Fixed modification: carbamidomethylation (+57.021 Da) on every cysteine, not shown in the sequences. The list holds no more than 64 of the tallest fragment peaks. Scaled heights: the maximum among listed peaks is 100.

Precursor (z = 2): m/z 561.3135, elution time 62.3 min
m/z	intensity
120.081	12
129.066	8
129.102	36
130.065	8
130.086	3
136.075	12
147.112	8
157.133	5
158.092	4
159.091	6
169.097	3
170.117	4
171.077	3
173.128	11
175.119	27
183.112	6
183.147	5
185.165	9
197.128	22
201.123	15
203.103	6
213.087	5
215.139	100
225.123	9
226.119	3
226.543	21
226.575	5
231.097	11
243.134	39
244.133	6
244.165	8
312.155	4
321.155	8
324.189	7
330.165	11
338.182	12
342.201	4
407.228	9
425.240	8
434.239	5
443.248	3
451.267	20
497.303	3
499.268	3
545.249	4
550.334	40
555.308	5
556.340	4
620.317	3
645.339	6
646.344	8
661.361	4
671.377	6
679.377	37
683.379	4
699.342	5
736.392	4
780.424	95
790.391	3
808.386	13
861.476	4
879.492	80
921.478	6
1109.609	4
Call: EIVTEVLYR, 99%
Elemental formula: C51H84N12O16
Monoisotopic mass: 1120.6128 Da
Backbone bonds with an ion: 7 of 8
From protein: HEAT repeat domain-containing protein (Ferpe_1320, H9UD04)
Residues: 64-72
Protein's organism: Fervidobacterium pennivorans
Measured neutral mass: 1120.612 Da
Annotation: 175.119 -> y_1; 338.182 -> y_2; 451.267 -> y_3; 550.334 -> y_4; 679.377 -> y_5; 780.424 -> y_6; 879.492 -> y_7; 243.134 -> b_2; 342.201 -> b_3; 443.248 -> b_4; 158.092 -> y_1-NH3; 321.155 -> y_2-NH3; 434.239 -> y_3-NH3; 661.361 -> y_5-H2O; 861.476 -> y_7-H2O; 225.123 -> b_2-H2O; 324.189 -> b_3-H2O; 425.240 -> b_4-H2O; 215.139 -> a_2; 173.128 -> int. VT-CO; 183.112 -> int. VT-H2O; 201.123 -> int. VT; 203.103 -> int. TE-CO; 213.087 -> int. TE-H2O; 231.097 -> int. TE; 312.155 -> int. VTE-H2O; 330.165 -> int. VTE; 136.075 -> imm. Y

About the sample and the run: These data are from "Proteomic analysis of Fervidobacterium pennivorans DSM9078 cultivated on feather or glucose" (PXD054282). Sample species: Fervidobacterium pennivorans DSM 9078. The protease used was trypsin. The spectra were recorded on Orbitrap Exploris 480.